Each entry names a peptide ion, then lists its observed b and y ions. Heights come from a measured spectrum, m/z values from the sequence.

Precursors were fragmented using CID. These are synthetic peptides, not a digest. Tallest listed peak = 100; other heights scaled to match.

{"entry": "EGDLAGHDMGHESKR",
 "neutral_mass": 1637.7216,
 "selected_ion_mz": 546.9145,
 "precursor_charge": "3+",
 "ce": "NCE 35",
 "mz_array": [175.119,187.071,260.148,302.098,303.214,328.677,340.654,357.188,390.246,398.167,415.182,422.708,463.687,480.222,486.219,492.198,519.289,543.241,548.751,560.727,577.262,612.781,625.249,656.347,668.765,669.323,680.300,713.369,726.836,732.812,755.347,795.327,844.409,926.367,959.436,983.389,1120.448],
 "intensity_array": [6,1,1,4,1,10,1,5,9,3,1,100,1,12,4,1,16,1,4,3,99,87,2,2,1,18,1,3,12,8,5,8,4,1,3,1,1],
 "annotation": ["y1","b2","y4++","b3","y2","y5++","b7++","y6++","y3","b8++","b4","y7++","b9++","y8++","b5","b10++","y4","b6","y9++","b11++","y10++","y11++","b12++","y5","b13++","y12++","b7","y6","y13++","b14++","y14++","b8","y7","b9","y8","b10","b11"]}

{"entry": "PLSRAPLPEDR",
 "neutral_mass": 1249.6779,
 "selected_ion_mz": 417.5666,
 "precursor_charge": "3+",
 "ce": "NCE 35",
 "mz_array": [175.119,210.098,211.144,227.642,258.624,263.161,290.146,311.687,315.166,363.693,368.229,399.211,419.188,454.277,477.262,481.277,516.241,520.778,525.314,538.790,577.320,622.367,629.325,726.378,735.451,797.415,961.547],
 "intensity_array": [10,1,6,3,21,1,31,12,1,1,38,14,1,1,1,7,44,100,8,10,53,1,1,1,10,1,1],
 "annotation": ["y1","y3++","b2","b4++","y4++","b5++","y2","b6++","y5++","y6++","b7++","y7++","y3","b4","y8++","b9++","y4","y9++","b5","b10++","y10++","b6","y5","y6","b7","y7","b9"]}

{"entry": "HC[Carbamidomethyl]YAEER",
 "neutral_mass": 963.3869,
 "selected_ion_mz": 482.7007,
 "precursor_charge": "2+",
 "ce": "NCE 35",
 "mz_array": [175.119,266.602,298.097,304.162,331.124,334.156,414.171,433.204,461.160,504.241,532.197,661.240,667.305,790.282,827.335],
 "intensity_array": [30,1,48,68,2,1,17,7,16,20,8,50,100,27,87],
 "annotation": ["y1","b4++","b2","y2","b5++","y5++","y6++","y3","b3","y4","b4","b5","y5","b6","y6"]}